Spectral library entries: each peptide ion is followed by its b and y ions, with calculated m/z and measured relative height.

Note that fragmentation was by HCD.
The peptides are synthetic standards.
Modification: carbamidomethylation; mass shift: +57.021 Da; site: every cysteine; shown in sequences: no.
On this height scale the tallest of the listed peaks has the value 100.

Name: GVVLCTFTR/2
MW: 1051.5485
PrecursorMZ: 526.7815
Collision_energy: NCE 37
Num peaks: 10
157.097 37 b2
175.119 48 y1
256.166 29 b3
276.167 7 y2
342.660 2 y5^2
423.235 11 y3
524.283 31 y4
684.313 100 y5
797.397 85 y6
896.466 36 y7

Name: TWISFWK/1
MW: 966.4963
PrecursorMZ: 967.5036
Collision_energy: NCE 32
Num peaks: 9
147.113 28 y1
288.134 82 b2
333.192 81 y2
401.218 33 b3
480.261 43 y3
488.250 16 b4
567.293 100 y4
635.319 17 b5
680.377 33 y5

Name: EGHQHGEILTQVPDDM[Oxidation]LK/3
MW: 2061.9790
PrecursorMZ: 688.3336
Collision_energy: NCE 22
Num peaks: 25
367.673 19 y6^2
388.160 3 b7^2
407.232 1 y3
417.207 3 y7^2
444.702 15 b8^2
501.244 19 b9^2
522.259 3 y4
531.760 5 y9^2
551.767 15 b10^2
588.302 1 y10^2
615.797 55 b11^2
637.286 1 y5
665.331 70 b12^2
734.339 100 y6
775.312 3 b7
833.407 16 y7
888.396 7 b8
958.944 1 b17^2
961.466 9 y8
1001.480 10 b9
1062.514 12 y9
1102.528 3 b10
1175.598 1 y10
1230.586 3 b11
1329.655 5 b12

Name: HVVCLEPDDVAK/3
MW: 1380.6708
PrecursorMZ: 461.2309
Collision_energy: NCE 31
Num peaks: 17
147.113 6 y1
218.150 10 y2
237.135 27 b2
248.620 9 b4^2
305.163 1 b5^2
317.218 9 y3
322.666 25 y6^2
336.203 23 b3
432.245 13 y4
496.234 78 b4
547.272 13 y5
573.279 1 y10^2
609.318 32 b5
644.325 100 y6
738.360 5 b6
773.368 5 y7
886.452 1 y8

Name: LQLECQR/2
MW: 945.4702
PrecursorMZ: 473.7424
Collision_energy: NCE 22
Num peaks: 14
175.119 2 y1
242.150 49 b2
296.629 1 y4^2
303.178 2 y2
353.171 2 y5^2
355.234 6 b3
417.200 10 y6^2
463.208 9 y3
484.277 2 b4
592.251 22 y4
644.307 1 b5
705.335 100 y5
772.366 1 b6
833.393 5 y6

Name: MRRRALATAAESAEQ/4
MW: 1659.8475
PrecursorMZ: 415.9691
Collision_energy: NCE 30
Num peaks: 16
147.076 100 y1
276.119 2 y2
343.203 12 b9^3
366.882 13 b10^3
409.896 27 b11^3
428.258 2 b7^2
438.907 21 b12^3
444.250 6 b3
478.782 3 b8^2
514.301 44 b9^2
549.819 59 b10^2
600.351 12 b4
614.341 65 b11^2
657.857 23 b12^2
671.388 13 b5
693.375 34 b13^2

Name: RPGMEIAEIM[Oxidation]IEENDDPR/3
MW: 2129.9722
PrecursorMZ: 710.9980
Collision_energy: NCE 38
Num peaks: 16
175.119 15 y1
254.161 5 b2
272.172 100 y2
378.197 3 b7^2
387.199 1 y3
442.718 3 b8^2
571.266 7 b5
616.269 1 y5
684.350 8 b6
745.311 5 y6
755.387 9 b7
874.354 7 y7
884.429 41 b8
987.438 7 y8
997.514 8 b9
1144.549 4 b10

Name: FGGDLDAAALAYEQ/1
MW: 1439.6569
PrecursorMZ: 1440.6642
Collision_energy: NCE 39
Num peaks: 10
147.076 18 y1
205.097 25 b2
262.119 21 b3
377.146 100 b4
439.182 3 y3
490.230 17 b5
605.257 24 b6
676.294 13 b7
747.331 12 b8
818.368 6 b9

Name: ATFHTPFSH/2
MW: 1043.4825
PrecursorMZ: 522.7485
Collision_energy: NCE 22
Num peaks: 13
156.077 100 y1
173.092 9 b2
243.109 22 y2
363.172 42 y6^2
436.706 90 y7^2
457.219 35 b4
487.230 89 y4
558.267 54 b5
588.278 59 y5
725.337 35 y6
802.388 23 b7
872.405 27 y7
889.420 41 b8

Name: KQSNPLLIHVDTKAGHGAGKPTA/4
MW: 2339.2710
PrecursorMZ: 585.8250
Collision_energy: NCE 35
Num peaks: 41
191.103 24 y2
237.140 33 y5^2
257.161 17 b2
278.148 8 b5^2
288.155 100 y3
334.690 5 b6^2
344.193 4 b3
369.698 17 y8^2
391.232 7 b7^2
398.209 10 y9^2
416.250 6 y4
433.728 8 y10^2
458.236 51 b4
473.272 7 y5
482.920 24 y15^3
497.775 4 y11^2
516.303 5 b9^2
544.309 4 y6
548.299 13 y12^2
555.289 14 b5
558.309 4 y17^3
580.657 7 b16^3
601.330 20 y7
605.812 11 y13^2
623.343 8 b18^3
623.351 8 b11^2
628.355 18 y19^3
642.350 9 b19^3
655.347 16 y14^2
666.369 13 y20^3
668.373 21 b6
723.876 21 y15^2
738.389 7 y8
780.418 7 y16^2
781.457 24 b7
795.411 9 y9
836.960 7 y17^2
866.448 6 y10
894.541 16 b8
942.029 4 y19^2
1095.591 4 y12

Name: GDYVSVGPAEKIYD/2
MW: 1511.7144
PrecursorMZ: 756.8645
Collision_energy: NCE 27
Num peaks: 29
134.045 4 y1
173.056 2 b2
297.108 62 y2
336.119 100 b3
410.192 3 y3
418.213 2 y7^2
435.187 26 b4
446.724 2 y8^2
522.219 20 b5
538.287 18 y4
539.774 1 y10^2
552.272 2 b11^2
589.309 2 y11^2
608.814 3 b12^2
621.288 11 b6
667.330 8 y5
670.840 1 y12^2
678.309 7 b7
690.346 4 b13^2
738.367 4 y6
835.420 42 y7
846.399 1 b9
892.441 86 y8
975.442 3 b10
991.509 19 y9
1078.542 55 y10
1103.537 7 b11
1177.610 6 y11
1216.621 32 b12

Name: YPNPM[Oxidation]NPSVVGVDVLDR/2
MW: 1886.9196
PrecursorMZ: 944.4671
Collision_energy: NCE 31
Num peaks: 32
175.119 25 y1
261.123 23 b2
290.146 6 y2
375.166 28 b3
403.230 7 y3
472.219 3 b4
502.298 26 y4
578.322 4 y11^2
617.325 12 y5
619.254 7 b5
635.344 2 y12^2
708.861 1 y13^2
716.394 5 y6
733.297 14 b6
757.388 47 y14^2
773.415 40 y7
814.409 7 y15^2
862.935 12 y16^2
872.484 33 y8
917.382 1 b8
971.552 9 y9
1016.451 3 b9
1058.584 10 y10
1115.519 2 b10
1155.637 100 y11
1269.680 32 y12
1386.636 2 b13
1416.715 3 y13
1513.768 16 y14
1598.788 1 b15
1627.811 7 y15
1713.815 1 b16